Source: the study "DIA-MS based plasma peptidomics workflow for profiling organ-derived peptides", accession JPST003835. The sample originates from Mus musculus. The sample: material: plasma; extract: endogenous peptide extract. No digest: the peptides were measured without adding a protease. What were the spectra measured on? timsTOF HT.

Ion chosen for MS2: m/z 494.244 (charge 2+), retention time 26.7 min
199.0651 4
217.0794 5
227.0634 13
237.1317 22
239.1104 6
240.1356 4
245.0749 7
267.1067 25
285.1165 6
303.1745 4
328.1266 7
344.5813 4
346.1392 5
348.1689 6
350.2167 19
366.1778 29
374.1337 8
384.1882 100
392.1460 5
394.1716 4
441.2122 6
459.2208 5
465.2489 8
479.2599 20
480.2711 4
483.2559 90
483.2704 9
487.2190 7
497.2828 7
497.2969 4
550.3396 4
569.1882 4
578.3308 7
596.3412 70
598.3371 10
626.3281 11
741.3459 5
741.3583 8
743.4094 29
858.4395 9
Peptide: EDFLVHEV (prob. 0.90); EDFLVDHL (prob. 0.05)
Modified residues: none; Theoretical neutral mass: 986.4709 Da; Matched intensity: 77%; Bond coverage: 6 of 7; Species: Mus musculus
Labelled peaks, assuming the first:
- 217.08: a2
- 227.06: b2-H2O
- 245.07: b2
- 267.11: int(HE)
- 350.22: int(LVH)
- 366.18: y3-H2O
- 374.13: b3-H2O
- 384.19: y3
- 392.15: b3
- 465.25: y4-H2O
- 479.26: int(LVHE)
- 483.26: y4
- 487.22: b4-H2O
- 578.33: y5-H2O
- 596.34: y5
- 741.36: b6
- 743.41: y6
- 858.44: y7